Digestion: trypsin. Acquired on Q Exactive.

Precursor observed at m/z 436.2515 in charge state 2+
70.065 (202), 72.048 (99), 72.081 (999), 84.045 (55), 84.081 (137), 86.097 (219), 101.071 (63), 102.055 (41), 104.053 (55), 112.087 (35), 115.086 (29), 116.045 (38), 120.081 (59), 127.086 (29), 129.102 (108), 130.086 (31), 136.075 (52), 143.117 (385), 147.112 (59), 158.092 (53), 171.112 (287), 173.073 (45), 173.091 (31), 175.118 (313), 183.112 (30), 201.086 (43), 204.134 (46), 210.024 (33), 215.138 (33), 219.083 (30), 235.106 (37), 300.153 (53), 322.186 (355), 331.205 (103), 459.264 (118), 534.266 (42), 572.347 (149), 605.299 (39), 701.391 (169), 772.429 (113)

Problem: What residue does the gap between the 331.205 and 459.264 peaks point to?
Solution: Peak-to-peak difference 128.059; matches glutamine (Q), residue mass 128.059.

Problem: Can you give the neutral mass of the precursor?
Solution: Take the m/z, subtract 1.00728, multiply what remains by 2, and you get 870.488 Da.

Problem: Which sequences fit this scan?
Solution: VAELQGVR (0.99)

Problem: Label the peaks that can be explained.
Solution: [(175.118, "y1"), (331.205, "y3"), (459.264, "y4"), (572.347, "y5"), (701.391, "y6"), (772.429, "y7"), (171.112, "b2"), (300.153, "b3"), (158.092, "y1-NH3"), (143.117, "a2"), (173.091, "internal-AE-CO"), (201.086, "internal-AE"), (72.081, "imm V"), (84.045, "imm E-H2O"), (86.097, "imm L/I"), (101.071, "imm Q"), (102.055, "imm E"), (112.087, "imm R-NH3")]

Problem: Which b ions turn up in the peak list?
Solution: b2 and b3.

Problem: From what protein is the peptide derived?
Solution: TRAM domain-containing protein (NITMOv2_3471, A0A0K2GFY0), residues 242 to 249.